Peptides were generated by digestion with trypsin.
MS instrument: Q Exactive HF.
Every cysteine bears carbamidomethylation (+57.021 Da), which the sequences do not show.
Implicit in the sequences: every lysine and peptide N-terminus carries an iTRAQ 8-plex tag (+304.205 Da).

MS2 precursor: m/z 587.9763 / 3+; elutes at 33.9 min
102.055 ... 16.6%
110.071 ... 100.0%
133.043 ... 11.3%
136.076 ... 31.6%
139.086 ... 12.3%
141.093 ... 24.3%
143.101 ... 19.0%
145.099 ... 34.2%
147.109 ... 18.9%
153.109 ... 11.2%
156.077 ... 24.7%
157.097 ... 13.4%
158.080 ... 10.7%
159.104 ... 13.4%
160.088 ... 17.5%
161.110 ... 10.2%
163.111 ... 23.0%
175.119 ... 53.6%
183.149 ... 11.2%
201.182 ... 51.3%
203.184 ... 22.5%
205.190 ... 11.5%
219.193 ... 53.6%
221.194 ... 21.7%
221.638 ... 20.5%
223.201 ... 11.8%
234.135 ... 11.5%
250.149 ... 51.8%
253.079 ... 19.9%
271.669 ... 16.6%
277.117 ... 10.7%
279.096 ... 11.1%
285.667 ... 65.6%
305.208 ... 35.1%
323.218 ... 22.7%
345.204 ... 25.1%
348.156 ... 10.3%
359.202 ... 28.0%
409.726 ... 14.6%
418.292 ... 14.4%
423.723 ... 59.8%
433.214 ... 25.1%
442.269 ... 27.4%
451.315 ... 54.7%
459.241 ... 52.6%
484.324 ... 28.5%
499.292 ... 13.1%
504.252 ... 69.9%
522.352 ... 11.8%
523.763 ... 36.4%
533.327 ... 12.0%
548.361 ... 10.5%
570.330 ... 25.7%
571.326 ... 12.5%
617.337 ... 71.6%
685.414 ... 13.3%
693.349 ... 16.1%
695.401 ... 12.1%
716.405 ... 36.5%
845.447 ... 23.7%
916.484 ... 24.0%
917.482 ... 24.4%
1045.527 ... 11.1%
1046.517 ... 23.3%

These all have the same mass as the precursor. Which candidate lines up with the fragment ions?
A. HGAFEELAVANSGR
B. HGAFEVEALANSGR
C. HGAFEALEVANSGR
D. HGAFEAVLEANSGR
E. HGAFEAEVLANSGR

E fits best.

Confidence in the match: 99%
Explained peaks: immonium E at 102.055, immonium H at 110.071, y3 2+ at 160.088, y1 at 175.119, b1 2+ at 221.638, b2 2+ at 250.149, int(FE) at 277.117, b3 2+ at 285.667, int(AFE) at 348.156, b4 2+ at 359.202, b5 2+ at 423.723, y4 at 433.214, b1 at 442.269, b6 2+ at 459.241, b2 at 499.292, y5 at 504.252, b7 2+ at 523.763, b3 at 570.330, y6 at 617.337, y7 at 716.405, y8 at 845.447, y9 at 916.484, b6 at 917.482, y10 at 1045.527, b7 at 1046.517